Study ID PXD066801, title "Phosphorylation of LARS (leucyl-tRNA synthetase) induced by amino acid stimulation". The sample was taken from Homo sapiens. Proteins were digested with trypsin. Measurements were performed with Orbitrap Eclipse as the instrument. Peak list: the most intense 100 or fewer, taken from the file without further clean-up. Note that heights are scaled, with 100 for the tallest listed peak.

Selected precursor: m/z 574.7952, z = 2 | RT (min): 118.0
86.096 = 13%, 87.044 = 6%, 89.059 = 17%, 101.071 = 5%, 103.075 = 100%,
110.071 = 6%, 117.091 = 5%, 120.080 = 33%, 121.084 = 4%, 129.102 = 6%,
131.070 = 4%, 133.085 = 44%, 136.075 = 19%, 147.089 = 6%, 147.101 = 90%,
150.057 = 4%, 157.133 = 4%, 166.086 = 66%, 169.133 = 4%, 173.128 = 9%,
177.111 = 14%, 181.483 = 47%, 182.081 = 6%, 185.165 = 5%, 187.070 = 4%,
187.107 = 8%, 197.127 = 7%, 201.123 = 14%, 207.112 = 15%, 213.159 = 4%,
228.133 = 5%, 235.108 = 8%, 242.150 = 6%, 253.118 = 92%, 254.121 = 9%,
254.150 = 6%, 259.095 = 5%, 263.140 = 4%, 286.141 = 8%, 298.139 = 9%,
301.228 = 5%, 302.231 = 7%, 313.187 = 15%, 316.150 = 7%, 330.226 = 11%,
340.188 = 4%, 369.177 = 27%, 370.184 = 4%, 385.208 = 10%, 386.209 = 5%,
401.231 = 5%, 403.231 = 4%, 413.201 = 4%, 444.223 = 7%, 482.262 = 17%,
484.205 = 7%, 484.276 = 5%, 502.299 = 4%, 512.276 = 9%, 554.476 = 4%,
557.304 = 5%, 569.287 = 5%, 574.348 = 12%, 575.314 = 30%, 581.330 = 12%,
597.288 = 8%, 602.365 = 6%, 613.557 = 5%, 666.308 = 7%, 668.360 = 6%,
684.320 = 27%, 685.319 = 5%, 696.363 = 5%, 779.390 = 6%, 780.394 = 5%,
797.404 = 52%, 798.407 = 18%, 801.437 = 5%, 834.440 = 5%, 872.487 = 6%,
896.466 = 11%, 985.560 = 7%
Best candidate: VTDPVGDIVSF [secure, 99%]
Modifications: none
Formula: C52H81N11O18
Theoretical neutral mass: 1147.5761 Da
Precursor mass error: -0.2 ppm
Explained intensity: 45%
Cleavages seen: 9 of 10
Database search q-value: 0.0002
Species: Homo sapiens
Specificity: one end was not made by the enzyme
Order taken from the database: V1-T2
Fragment assignments: 86.096: L/I immonium; 120.080: F immonium; 121.084: F immonium isotope; 166.086: y1; 173.128: a2; 201.123: b2; 235.108: y2-H2O; 253.118: y2; 254.121: y2 isotope; 254.150: internal PVG; 286.141: internal GDI; 298.139: b3-H2O; 316.150: b3; 369.177: internal DPVG; 370.184: internal DPVG isotope; 385.208: a4; 386.209: a4 isotope; 413.201: b4; 482.262: internal PVGDI; 484.276: a5; 512.276: b5; 569.287: b6; 581.330: internal PVGDIV; 666.308: b7-H2O; 684.320: b7; 685.319: b7 isotope; 779.390: b8-H2O; 780.394: b8-H2O isotope; 797.404: b8; 798.407: b8 isotope; 896.466: b9